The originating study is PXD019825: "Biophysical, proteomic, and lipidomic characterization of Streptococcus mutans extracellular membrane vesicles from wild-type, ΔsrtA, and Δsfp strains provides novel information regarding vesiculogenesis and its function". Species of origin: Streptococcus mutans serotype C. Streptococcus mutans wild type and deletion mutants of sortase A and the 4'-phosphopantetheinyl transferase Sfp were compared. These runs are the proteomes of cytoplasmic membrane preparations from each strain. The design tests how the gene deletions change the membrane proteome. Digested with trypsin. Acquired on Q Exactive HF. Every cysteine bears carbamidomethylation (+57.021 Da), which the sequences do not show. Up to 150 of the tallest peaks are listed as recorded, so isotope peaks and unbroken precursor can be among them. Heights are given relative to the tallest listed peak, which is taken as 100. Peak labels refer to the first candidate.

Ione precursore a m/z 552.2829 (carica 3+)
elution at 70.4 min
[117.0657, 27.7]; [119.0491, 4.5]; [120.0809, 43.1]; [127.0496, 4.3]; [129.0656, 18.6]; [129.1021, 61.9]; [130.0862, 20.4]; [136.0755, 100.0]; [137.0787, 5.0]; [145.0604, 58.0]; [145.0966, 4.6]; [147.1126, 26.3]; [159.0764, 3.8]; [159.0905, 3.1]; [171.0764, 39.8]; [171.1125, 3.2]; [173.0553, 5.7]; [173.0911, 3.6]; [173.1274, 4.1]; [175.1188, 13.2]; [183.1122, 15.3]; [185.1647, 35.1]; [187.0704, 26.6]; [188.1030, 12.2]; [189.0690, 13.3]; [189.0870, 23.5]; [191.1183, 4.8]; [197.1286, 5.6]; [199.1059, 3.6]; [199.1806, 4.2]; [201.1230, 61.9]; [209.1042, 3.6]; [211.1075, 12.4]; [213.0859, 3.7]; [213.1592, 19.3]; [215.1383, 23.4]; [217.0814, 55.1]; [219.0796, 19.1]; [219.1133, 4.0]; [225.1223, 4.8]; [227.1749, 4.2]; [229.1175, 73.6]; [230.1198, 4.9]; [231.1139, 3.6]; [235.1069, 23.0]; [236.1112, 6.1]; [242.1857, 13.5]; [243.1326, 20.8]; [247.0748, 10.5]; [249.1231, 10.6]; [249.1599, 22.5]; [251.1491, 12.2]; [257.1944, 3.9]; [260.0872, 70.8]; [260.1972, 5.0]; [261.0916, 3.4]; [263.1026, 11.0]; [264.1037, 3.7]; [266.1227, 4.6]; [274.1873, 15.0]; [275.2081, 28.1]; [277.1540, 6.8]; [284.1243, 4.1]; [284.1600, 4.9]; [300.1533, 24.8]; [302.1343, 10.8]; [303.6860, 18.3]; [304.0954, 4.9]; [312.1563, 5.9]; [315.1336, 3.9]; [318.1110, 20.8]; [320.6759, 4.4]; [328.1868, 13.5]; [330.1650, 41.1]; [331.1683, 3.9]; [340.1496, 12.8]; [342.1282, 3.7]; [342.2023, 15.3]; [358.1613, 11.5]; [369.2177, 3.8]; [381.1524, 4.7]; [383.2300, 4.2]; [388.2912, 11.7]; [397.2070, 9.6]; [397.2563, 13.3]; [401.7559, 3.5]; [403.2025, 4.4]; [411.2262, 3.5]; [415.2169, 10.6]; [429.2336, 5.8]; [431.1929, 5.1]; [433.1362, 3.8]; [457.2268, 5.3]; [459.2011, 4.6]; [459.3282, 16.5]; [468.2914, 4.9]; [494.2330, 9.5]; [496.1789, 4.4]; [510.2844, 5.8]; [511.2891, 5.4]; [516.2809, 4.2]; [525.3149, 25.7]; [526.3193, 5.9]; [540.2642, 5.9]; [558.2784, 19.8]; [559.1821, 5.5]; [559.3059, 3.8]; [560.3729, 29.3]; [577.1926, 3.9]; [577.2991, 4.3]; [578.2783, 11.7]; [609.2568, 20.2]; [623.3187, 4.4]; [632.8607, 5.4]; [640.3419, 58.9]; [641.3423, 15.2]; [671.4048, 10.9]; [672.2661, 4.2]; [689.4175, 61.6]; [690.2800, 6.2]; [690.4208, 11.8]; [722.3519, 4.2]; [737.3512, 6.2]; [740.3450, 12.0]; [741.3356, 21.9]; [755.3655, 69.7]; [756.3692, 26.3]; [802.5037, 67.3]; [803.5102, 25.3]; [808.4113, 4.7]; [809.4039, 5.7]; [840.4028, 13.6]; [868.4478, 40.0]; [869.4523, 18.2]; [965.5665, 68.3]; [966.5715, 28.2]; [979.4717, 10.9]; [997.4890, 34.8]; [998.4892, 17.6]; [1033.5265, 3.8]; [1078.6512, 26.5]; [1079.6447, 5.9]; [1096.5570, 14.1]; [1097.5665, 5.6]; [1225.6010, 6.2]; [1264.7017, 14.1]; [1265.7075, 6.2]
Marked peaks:
147.1126	y1
275.2081	y2
388.2912	y3
459.3282	y4
560.3729	y5
689.4175	y6
802.5037	y7
401.7559	y7(2+)
965.5665	y8
1078.6512	y9
1264.7017	y11
632.8607	y11(2+)
145.0604	b2
260.0872	b3
577.1926	b6
690.2800	b7
129.1021	y1-H2O
130.0862	y1-NH3
257.1944	y2-H2O
671.4048	y6-H2O
127.0496	b2-H2O
559.1821	b6-H2O
672.2661	b7-H2O
117.0657	a2
284.1243	int(ETA-H2O)
300.1533	int(GEL)
302.1343	int(ETA)
304.0954	int(GDM)
318.1110	int(MGE)
415.2169	int(LETA)
431.1929	int(MGEL)
433.1362	int(DMGE)
136.0755	immonium Y
137.0787	immonium Y M+1
261.0916	b3 M+1
690.4208	y6 M+1
803.5102	y7 M+1
966.5715	y8 M+1
1265.7075	y11 M+1
Sequences that fit:
* SGDMGELYLETALKK - high
Formula: C72H119N17O25S
Intensity explained: 38%
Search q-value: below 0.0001
Species: Streptococcus mutans
Observed mass: 1653.827 Da
Order taken from the database: S1-G2, G5-E6